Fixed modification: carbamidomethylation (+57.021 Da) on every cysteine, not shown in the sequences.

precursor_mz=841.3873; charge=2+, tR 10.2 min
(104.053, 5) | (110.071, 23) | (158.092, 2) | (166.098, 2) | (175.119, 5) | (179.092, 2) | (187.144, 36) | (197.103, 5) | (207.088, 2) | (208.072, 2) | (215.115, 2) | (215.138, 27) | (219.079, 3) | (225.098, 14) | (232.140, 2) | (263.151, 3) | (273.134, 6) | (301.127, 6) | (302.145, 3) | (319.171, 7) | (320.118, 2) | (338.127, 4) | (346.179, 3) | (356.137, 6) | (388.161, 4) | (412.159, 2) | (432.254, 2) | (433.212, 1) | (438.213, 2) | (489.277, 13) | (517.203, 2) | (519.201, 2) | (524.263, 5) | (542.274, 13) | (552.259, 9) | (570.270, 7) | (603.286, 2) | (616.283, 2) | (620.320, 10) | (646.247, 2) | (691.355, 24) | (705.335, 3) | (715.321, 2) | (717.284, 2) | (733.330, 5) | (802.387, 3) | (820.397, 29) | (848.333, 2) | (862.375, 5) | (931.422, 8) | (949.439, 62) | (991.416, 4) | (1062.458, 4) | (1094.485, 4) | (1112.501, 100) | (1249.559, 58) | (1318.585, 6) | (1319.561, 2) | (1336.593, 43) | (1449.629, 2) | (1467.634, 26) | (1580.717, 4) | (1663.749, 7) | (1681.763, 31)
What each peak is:
104.05,immonium M
110.07,immonium H
158.09,y1-17
175.12,y1
187.14,a2
197.10,internal SH-28
207.09,internal SH-18
215.12,y2-17
215.14,b2
219.08,internal MS
225.10,internal SH
232.14,y2
273.13,internal HY-28
301.13,internal HY
302.15,y3-17
319.17,y3
338.13,internal MSH-18
346.18,b3
356.14,internal MSH
388.16,internal SHY
432.25,y4
433.21,b4
489.28,y5
517.20,internal SHYE
519.20,internal MSHY
542.27,a5
552.26,b5-18
570.27,b5
603.29,y6-17
616.28,y11-18^2
620.32,y6
691.36,y7
705.34,a6
715.32,b6-18
733.33,b6
802.39,y8-18
820.40,y8
862.38,b7
931.42,y9-18
949.44,y9
991.42,b8
1062.46,b9
1094.49,y10-18
1112.50,y10
1249.56,y11
1318.59,y12-18
1319.56,y12-17
1336.59,y12
1449.63,y13-18
1467.63,y13
1580.72,y14
1681.76,parent
ID: TLMSHYEEAMGLSGR - 99%
Chemical formula: C70H112N20O24S2
Calculated monoisotopic mass: 1680.7600 Da
Mass error: +0.0 ppm
Bond coverage: 14 of 14
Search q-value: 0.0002
Measured neutral mass: 1680.760 Da
Stretches of unproven order: none

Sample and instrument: The protease used was trypsin. Analysis was carried out on Orbitrap Fusion Lumos.